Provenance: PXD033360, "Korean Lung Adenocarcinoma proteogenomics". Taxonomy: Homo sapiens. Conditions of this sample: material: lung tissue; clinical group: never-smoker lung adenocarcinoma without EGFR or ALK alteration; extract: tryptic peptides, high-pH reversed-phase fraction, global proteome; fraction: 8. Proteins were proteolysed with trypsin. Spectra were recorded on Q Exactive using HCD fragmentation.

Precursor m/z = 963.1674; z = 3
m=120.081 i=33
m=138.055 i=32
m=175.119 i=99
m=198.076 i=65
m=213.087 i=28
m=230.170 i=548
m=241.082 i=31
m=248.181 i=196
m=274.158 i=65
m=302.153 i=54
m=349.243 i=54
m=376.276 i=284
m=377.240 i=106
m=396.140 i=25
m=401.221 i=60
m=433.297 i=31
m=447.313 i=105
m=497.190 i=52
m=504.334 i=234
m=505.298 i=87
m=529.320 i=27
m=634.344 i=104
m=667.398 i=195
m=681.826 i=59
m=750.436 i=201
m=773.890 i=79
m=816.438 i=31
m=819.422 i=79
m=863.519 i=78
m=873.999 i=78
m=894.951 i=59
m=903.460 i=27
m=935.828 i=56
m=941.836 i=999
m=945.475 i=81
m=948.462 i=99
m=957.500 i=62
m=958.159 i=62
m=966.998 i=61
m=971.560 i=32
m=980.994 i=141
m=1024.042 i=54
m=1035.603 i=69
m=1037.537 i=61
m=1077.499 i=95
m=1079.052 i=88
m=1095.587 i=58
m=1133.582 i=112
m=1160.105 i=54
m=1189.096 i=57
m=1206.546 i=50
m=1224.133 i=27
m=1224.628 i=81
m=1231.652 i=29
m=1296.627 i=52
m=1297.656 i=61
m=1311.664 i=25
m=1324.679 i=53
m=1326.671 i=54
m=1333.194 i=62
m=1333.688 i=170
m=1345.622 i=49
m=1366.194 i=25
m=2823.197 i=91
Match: [+229.1629]-FQEGQEEERLALETALM[+15.9949]YGAK[+229.1629]
Certainty: firm
Mass error: -1.2 ppm; Explained intensity: 64%; Bond coverage: 17 of 20; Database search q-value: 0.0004; Protein match: Coagulation factor XIII A chain (F13A1, P00488); Protein positions: 484-504; Taxon: Homo sapiens; Neutral mass: 2886.480 Da; Order taken from the database: G4-Q5, L10-A11, L12-E13
Labelled peaks: 941.836 is parent-CH4SO 3+, 230.170 is intact tag, 376.276 is y(1), 504.334 is y(3), 750.436 is y(5)-CH4SO, 667.398 is y(4), 980.994 is b(15) 2+, 377.240 is b(1), 447.313 is y(2), 634.344 is b(3), 948.462 is b(6), 1077.499 is b(7), 505.298 is b(2), 945.475 is b(14) 2+, 773.890 is b(11) 2+, 819.422 is b(5), 863.519 is y(6)-CH4SO, 1035.603 is y(8)-CH4SO, 957.500 is parent-NH3 3+, 1037.537 is b(16) 2+, 894.951 is b(13) 2+, 681.826 is b(9) 2+, 349.243 is a(1), 1206.546 is b(8), 1345.622 is b(9)-NH3, 120.081 is F immonium